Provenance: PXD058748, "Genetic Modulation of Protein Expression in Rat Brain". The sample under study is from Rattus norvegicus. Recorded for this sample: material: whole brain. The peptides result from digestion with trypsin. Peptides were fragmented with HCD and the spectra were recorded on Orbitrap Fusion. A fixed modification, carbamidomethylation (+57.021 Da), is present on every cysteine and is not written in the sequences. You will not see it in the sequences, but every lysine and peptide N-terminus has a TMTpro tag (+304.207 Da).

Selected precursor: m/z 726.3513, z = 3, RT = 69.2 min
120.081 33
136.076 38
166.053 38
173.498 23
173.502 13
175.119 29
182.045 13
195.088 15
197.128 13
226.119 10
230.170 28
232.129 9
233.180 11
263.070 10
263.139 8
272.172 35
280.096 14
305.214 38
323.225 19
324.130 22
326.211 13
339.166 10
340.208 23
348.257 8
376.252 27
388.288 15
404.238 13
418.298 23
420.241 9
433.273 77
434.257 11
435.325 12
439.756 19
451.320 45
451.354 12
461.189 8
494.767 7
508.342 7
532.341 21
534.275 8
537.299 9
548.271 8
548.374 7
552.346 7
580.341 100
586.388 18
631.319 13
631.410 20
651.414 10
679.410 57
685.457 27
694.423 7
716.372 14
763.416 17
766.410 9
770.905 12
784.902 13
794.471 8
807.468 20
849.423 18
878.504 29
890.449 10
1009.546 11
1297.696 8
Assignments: y1 (166.053), y2 (280.096), b1 (433.273), b2 (580.341), b3 (679.410), b4 (807.468), b5 (878.504), b6 (1009.546), b10++ (716.372), b11++ (784.902), b12++ (849.423), y2-NH3 (263.070), a2 (552.346), a3 (651.414), EHG internal (324.130), EHGH internal (461.189), imm. F (120.081), whole tag (305.214)
Interpretation: QFVQAMVEHGHELSNM[Oxidation], 99%
Chemical formula: C87[13C]7H146N24[15N]2O29S2 | Theoretical neutral mass: 2176.0366 Da | Precursor mass error: -2.1 ppm | Explained intensity: 42% | Bond coverage: 11 of 15 | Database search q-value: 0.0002 | Neutral mass: 2176.032 Da